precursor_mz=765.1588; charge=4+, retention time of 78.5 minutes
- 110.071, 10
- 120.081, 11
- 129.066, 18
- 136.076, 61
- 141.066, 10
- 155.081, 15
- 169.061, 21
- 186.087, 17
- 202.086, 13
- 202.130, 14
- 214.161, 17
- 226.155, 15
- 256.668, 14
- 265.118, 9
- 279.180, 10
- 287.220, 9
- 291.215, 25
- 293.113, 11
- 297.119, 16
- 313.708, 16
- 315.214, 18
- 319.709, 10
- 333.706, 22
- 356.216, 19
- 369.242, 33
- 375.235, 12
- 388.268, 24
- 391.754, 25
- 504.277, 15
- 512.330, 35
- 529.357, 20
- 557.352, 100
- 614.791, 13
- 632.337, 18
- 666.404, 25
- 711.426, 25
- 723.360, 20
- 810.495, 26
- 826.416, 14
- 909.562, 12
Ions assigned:
ion	m/z
y3	375.24
y4	504.28
y5	632.34
y7	826.42
y12++	723.36
b1	202.13
b2	315.21
b3	557.35
b3++	279.18
b5	711.43
b5++	356.22
b6	810.50
b7	909.56
y10-NH3++	614.79
a2	287.22
a3	529.36
int PG	155.08
int GQ	186.09
int YE-CO	265.12
int YE	293.11
imm H	110.07
imm Y	136.08
Proposed sequence: [iTRAQ4plex]-GLK[Glutaryl]PGVVYEGQLISIQQYGHQEVTR
Conf.: tentative
Observed mass: 3056.606 Da

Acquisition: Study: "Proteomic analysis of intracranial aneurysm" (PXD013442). The analysed material came from Homo sapiens. Recorded for this sample: material: brain vessel tissue; groups in itraq mix: control and three intracranial aneurysm subgroups (pooled). For digestion, trypsin was used. Fragment spectra were generated by HCD and measured on LTQ Orbitrap.